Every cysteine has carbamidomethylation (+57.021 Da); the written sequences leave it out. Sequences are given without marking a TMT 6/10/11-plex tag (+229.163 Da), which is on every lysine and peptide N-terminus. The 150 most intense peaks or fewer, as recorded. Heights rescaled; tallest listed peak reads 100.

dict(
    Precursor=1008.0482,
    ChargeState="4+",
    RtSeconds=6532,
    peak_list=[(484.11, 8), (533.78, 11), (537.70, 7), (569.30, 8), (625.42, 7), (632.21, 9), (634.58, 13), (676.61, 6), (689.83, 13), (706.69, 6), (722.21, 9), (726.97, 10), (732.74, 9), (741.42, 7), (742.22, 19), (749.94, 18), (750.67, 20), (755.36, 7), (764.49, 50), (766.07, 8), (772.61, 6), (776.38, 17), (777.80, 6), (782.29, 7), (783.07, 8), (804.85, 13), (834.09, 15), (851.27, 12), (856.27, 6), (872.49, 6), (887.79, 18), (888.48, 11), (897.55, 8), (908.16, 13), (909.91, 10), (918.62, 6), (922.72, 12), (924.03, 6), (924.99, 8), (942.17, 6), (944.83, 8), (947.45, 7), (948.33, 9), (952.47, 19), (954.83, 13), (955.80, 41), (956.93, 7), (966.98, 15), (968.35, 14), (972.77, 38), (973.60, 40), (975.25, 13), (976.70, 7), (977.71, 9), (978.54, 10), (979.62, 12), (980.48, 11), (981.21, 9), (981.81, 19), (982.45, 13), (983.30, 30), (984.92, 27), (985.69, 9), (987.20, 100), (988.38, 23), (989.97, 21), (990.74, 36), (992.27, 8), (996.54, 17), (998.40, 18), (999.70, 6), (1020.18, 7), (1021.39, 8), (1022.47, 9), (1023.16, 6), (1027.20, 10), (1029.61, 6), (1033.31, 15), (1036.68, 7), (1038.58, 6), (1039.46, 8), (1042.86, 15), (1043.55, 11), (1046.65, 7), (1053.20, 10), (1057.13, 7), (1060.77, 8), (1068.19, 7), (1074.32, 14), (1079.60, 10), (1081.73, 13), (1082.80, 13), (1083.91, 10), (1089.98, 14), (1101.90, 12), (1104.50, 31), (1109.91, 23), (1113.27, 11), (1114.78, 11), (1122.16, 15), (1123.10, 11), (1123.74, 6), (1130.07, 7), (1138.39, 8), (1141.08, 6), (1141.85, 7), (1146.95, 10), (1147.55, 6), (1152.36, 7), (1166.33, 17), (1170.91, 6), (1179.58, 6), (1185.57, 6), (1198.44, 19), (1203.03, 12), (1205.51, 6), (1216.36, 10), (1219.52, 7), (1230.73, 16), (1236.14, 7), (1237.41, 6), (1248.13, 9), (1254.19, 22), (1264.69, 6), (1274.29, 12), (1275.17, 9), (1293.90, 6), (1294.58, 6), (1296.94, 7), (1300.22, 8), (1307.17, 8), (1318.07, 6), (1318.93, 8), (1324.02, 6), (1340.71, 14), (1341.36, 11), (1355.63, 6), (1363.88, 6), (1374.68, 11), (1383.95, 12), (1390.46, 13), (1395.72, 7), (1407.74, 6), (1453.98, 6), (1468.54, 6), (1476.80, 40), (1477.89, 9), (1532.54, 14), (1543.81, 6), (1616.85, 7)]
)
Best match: EVTPVLVAQTQSSGPQTSTTPQVLSPTITSPPNALPR
Confidence: 90%
PTMs: only the fixed ones
Chemical formula: C173[13C]4H295N46[15N]O59
Monoisotopic mass: 4028.1633 Da
Matched intensity: 8%
Bonds covered: 9 of 36
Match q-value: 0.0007
Protein: Cell division cycle protein 27 homolog (Cdc27, A2A6Q5)
Residues: 341-377
Protein's organism: Mus musculus
Order not shown by the fragments: E1-V5, L6-A8, Q9-Q11, G14-T19, T20-I28, P31-R37
Interpreted peaks:
755.36 b5
764.49 y7
851.27 y8
944.83 y18^2
952.47 y9
1038.58 b8
1166.33 y11 or b9
1230.73 y24^2
1274.29 y25^2
1395.72 b11

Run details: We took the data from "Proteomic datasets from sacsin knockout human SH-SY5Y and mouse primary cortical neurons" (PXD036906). Sample species: Mus musculus. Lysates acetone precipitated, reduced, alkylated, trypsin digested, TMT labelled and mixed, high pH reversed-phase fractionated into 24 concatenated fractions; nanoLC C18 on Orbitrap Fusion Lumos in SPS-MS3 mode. Protein cleavage by trypsin. The data were collected using CID fragmentation. Fragment masses are of low resolution, good to about 0.5 m/z.